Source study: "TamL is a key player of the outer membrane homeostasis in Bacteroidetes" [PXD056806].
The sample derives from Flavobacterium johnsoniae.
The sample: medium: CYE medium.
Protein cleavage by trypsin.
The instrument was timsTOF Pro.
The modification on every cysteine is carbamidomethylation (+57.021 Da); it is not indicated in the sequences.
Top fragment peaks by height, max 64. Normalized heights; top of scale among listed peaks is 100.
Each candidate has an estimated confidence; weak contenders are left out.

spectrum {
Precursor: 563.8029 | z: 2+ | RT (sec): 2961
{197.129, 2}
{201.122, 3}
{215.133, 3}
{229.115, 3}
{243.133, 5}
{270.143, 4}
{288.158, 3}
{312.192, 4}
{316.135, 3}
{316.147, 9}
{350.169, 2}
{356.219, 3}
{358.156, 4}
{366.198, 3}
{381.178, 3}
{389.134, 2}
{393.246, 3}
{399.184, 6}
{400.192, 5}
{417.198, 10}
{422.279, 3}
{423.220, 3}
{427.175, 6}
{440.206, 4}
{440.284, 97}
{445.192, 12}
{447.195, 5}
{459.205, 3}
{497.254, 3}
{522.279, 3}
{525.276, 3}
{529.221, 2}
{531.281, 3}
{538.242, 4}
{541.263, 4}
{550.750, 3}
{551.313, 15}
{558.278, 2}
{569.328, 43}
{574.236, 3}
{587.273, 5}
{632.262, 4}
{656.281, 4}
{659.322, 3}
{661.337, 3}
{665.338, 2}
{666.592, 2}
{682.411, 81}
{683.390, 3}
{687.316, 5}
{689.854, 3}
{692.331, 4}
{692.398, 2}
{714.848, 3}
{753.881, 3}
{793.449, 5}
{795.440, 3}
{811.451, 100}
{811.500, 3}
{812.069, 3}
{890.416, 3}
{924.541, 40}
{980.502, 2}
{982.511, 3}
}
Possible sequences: {"SDIELEPPVK": "99%"}
Matched intensity: 76%
Bond coverage: 6 of 9
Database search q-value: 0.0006
Protein match: Lipid/polyisoprenoid-binding YceI-like domain-containing protein (SAMN05444388_101125, A0A1M5FVG6)
Position in protein: 154-163
Precursor neutral mass: 1125.591 Da
Order taken from the database: S1-D2, P7-V9
Fragment annotation: internal-PV (197.129), internal-IE (243.133), a3 (288.158), b3 (316.147), internal-IEL (356.219), a4 (417.198), internal-EPPV (423.220), b4-H2O (427.175), y4 (440.284), b4 (445.192), y5-H2O (551.313), b5 (558.278), y5 (569.328), a6 (659.322), y6 (682.411), b6 (687.316), y7-H2O (793.449), y7 (811.451), y8 (924.541), b9 (980.502)